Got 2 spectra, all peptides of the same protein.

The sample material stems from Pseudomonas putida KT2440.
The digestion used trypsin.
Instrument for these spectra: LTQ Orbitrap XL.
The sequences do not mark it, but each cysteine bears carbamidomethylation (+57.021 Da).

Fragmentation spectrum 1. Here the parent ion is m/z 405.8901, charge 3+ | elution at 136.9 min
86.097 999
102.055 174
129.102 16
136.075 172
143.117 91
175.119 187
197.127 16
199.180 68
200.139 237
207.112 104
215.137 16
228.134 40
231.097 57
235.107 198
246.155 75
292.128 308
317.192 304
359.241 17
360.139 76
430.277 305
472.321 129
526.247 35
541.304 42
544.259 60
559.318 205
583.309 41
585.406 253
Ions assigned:
m/z 175.119: y1
m/z 246.155: y2
m/z 317.192: y3
m/z 430.277: y4
m/z 559.318: y5
m/z 231.097: b2
m/z 360.139: b3
m/z 544.259: b5
m/z 541.304: y5-H2O
m/z 526.247: b5-H2O
m/z 86.097: imm(L/I)
m/z 102.055: imm(E)
Peptide matches:
1. TEELAIEIAAR (0.99)

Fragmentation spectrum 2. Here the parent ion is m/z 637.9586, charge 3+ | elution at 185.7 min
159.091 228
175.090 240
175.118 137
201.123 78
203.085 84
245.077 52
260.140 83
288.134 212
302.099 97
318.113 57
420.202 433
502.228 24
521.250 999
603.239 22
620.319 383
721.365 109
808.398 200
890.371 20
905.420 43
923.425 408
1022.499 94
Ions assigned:
m/z 175.118: y1
m/z 420.202: y4
m/z 521.250: y5
m/z 620.319: y6
m/z 721.365: y7
m/z 808.398: y8
m/z 923.425: y9
m/z 1022.499: y10
m/z 203.085: b2
m/z 318.113: b3
m/z 603.239: b6
m/z 890.371: b8
m/z 905.420: y9-H2O
m/z 175.090: a2
m/z 201.123: internal VT
m/z 245.077: internal DE
m/z 260.140: internal TW-CO
m/z 288.134: internal TW
m/z 302.099: internal DEG
m/z 502.228: internal TWVD
m/z 159.091: imm(W)
Peptide matches:
1. AMDEGVTWVDSTVTGMGR (0.99)

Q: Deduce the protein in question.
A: Aldolase/synthase (PP_1791, Q88LY5).

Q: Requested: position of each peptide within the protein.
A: AMDEGVTWVDSTVTGMGR (212-229), TEELAIEIAAR (236-246).

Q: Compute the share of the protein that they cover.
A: Covered: 29 of 534 residues = 5%.